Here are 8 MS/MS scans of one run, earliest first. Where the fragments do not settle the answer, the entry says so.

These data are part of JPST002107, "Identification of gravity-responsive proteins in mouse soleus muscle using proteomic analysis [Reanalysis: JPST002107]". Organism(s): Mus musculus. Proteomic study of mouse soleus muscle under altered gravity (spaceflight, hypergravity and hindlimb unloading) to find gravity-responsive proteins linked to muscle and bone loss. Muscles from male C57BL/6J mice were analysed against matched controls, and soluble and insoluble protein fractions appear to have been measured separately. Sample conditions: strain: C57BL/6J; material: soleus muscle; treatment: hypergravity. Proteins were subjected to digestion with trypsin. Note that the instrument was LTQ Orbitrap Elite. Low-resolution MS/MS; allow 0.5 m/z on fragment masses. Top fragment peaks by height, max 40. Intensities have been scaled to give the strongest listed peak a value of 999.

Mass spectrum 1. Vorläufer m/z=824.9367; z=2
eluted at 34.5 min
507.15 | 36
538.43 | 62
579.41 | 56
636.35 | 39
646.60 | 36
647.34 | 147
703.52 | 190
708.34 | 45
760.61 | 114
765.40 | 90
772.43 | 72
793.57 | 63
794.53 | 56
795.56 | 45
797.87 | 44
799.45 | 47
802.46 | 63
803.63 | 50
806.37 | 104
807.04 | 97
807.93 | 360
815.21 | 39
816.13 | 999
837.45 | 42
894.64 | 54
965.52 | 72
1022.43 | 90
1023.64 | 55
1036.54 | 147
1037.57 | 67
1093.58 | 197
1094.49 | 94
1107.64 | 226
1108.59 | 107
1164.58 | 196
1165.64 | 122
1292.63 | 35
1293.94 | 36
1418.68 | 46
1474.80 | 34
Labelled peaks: no ion series assigned
Interpretation: unassigned

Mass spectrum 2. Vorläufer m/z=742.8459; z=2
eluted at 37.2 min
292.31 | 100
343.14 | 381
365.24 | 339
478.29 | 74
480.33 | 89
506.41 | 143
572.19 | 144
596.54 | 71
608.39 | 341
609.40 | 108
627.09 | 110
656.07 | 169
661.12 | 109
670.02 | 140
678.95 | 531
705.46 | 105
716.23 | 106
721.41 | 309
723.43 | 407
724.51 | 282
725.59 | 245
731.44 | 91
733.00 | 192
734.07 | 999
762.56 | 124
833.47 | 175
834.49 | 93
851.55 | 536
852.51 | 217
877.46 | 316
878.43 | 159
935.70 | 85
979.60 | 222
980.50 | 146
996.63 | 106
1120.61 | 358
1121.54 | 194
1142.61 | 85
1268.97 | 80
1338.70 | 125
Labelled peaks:
- 343.14: b3+
- 365.24: y3+
- 478.29: a4+
- 480.33: y4+
- 506.41: b4+
- 572.19: y10++
- 608.39: y6+
- 609.40: y6+ M+1
- 670.02: b12++
- 705.46: y7-H2O+
- 723.43: y7+
- 734.07: precursor-H2O++
- 762.56: b6+
- 833.47: y8-H2O+
- 851.55: y8+
- 852.51: y8+ M+1
- 877.46: b7+
- 878.43: b7+ M+1
- 979.60: y9+
- 980.50: y9+ M+1
- 1120.61: b10+
- 1121.54: b10+ M+1
- 1142.61: y10+
- 1338.70: b12+
Interpretation: C(+57.02)AQ(-17.03)YKKDGADFAK
Conf.: 75%

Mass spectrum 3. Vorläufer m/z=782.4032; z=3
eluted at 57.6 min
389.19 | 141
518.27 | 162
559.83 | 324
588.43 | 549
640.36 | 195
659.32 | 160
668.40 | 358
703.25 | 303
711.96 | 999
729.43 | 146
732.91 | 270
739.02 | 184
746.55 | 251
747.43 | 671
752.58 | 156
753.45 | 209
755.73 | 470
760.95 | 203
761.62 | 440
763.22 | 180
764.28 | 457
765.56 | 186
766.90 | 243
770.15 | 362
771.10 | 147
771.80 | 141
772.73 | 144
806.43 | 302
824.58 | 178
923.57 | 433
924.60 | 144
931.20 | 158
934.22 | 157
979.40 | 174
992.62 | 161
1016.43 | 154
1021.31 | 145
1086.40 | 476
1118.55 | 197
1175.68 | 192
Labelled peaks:
- 389.19: y3+
- 518.27: y4+
- 559.83: y9++
- 588.43: y10++
- 640.36: b5+
- 659.32: y11-H2O++
- 668.40: y11++
- 711.96: y12++
- 752.58: y13-H2O++
- 753.45: b6+
- 761.62: y13++ or b14-H2O++
- 770.15: b14++
- 806.43: y6+
- 824.58: b7+
- 923.57: b8+
- 924.60: b8+ M+1
- 979.40: b17++
- 992.62: b9-H2O+
- 1086.40: b19++
- 1118.55: y9+
- 1175.68: y10+
Interpretation: (+57.02)-LVKEIIAVSC(+57.02)GPSQC(+57.02)QETIR
Conf.: 35%
Lower-ranked matches: LVK(+57.02)EIIAVSC(+57.02)GPSQC(+57.02)QETIR, 20%; LVKE(+57.02)IIAVSC(+57.02)GPSQC(+57.02)QETIR, 15%
Localization is not certain.

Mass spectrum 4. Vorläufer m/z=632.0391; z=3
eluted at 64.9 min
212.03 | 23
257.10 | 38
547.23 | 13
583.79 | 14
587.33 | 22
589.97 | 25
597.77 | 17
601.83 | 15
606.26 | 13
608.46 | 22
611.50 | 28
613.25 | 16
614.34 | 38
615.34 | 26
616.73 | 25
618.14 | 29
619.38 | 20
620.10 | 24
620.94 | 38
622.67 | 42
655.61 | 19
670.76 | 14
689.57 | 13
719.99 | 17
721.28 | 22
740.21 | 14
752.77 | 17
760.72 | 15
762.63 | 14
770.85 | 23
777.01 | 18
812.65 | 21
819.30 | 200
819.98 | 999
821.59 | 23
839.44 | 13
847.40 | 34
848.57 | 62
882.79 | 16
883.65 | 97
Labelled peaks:
- 257.10: b2+
- 721.28: y14++
- 770.85: y15++
- 819.98: y16++
- 883.65: y17++
Interpretation: (+57.02)-AKPVVSFIAGITAPPGRR
Conf.: 30%
Lower-ranked matches: AK(+57.02)PVVSFIAGITAPPGRR, 10%
Localization is not certain.

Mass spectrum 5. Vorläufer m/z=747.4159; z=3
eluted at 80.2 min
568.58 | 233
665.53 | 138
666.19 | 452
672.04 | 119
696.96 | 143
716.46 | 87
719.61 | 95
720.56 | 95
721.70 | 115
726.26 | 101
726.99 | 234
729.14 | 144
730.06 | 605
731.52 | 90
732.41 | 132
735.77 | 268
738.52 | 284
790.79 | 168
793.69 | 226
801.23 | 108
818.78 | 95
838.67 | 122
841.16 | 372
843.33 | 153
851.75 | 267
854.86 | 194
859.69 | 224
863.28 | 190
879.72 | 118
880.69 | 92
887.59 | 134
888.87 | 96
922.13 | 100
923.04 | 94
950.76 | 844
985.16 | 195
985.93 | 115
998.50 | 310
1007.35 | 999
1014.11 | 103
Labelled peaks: no ion series assigned
Interpretation: unassigned

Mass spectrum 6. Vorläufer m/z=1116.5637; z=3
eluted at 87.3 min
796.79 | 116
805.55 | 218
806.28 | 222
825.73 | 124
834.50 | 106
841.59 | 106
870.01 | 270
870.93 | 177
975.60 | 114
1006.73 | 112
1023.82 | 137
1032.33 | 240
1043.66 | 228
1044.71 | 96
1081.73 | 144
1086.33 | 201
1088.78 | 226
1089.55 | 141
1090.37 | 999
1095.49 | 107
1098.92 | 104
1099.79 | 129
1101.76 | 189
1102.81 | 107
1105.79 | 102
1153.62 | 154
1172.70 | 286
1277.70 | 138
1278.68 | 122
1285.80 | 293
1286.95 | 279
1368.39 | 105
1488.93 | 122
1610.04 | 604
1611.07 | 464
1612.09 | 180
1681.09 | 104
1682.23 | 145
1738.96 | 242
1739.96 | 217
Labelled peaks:
- 805.55: y14++
- 834.50: b16++
- 870.01: b17++
- 975.60: b19++
- 1032.33: b20++
- 1043.66: y9+
- 1044.71: y9+ M+1
- 1088.78: b21++
- 1105.79: b10+
- 1172.70: y10+
- 1277.70: b12+
- 1278.68: b12+ M+1
- 1285.80: y11+
- 1286.95: y11+ M+1
- 1610.04: y14+
- 1611.07: y14+ M+1
- 1681.09: y15+
- 1738.96: b17+
- 1739.96: b17+ M+1
Interpretation: (+57.02)-AKYGKDATNVGDEGGFAPNILENNEALELLK
Conf.: 15%
Lower-ranked matches: AKYGK(+57.02)DATNVGDEGGFAPNILENNEALELLK, 5%; AK(+57.02)YGKDATNVGDEGGFAPNILENNEALELLK, 5%; AKYGKD(+57.02)ATNVGDEGGFAPNILENNEALELLK, 5%
Localization is not certain.

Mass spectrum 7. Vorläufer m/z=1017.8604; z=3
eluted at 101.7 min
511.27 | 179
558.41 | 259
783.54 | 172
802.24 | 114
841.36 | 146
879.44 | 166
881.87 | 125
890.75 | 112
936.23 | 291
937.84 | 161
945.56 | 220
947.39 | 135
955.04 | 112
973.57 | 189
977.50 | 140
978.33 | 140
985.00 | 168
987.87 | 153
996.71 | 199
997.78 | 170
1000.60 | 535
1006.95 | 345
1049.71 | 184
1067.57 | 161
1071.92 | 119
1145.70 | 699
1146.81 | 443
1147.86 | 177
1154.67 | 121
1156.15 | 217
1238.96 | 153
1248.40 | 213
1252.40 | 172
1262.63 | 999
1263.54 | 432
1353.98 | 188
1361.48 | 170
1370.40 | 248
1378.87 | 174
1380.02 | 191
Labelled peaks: no ion series assigned
Interpretation: no reliable match

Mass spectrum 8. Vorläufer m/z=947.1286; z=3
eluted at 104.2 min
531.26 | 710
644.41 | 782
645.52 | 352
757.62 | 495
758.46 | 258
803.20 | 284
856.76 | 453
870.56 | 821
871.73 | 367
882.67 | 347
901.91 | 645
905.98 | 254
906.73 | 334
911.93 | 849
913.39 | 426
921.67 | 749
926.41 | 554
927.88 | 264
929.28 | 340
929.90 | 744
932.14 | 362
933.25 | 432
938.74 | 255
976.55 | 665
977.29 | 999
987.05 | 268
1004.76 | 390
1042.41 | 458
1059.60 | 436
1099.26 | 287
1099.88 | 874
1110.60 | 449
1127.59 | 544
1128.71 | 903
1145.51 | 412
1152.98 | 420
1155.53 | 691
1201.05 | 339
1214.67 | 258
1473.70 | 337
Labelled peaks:
- 531.26: y4+
- 644.41: y5+
- 645.52: y5+ M+1
- 757.62: y6+
- 758.46: y6+ M+1
- 856.76: y16++ or b16++
- 870.56: y7+
- 871.73: y7+ M+1
- 976.55: b19-H2O++
- 1042.41: b20++
- 1127.59: y10+ or y21++
- 1155.53: b22++
- 1473.70: b13+
Interpretation: (+57.02)-DC(+57.02)VGPEVENAC(+57.02)ANPAAGTVILLENLR
Conf.: 20%
Lower-ranked matches: DC(+57.02)VGPE(+57.02)VENAC(+57.02)ANPAAGTVILLENLR, 5%; D(+57.02)C(+57.02)VGPEVENAC(+57.02)ANPAAGTVILLENLR, 5%
Localization is not certain.